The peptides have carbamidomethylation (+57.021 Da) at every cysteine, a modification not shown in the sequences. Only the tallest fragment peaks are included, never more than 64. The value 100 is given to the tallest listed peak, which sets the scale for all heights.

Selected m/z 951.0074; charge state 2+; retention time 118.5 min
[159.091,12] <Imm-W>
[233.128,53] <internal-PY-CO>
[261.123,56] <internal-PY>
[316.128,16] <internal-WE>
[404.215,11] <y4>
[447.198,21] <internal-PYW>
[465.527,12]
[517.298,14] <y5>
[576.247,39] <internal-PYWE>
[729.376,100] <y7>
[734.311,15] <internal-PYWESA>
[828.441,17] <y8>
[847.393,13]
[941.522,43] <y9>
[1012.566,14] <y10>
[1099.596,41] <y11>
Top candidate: LLPYWESAIVPDLEAGK
P(correct): 0.90
Modifications: none; Explained intensity: 95%; Cleavages seen: 7 of 16; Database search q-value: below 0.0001; Measured neutral mass: 1900.000 Da

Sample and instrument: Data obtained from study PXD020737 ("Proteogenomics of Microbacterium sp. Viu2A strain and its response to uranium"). The sample originates from Microbacterium sp. Experimental condition: strain: Viu2A. Digest: trypsin. Instrument | Q Exactive HF.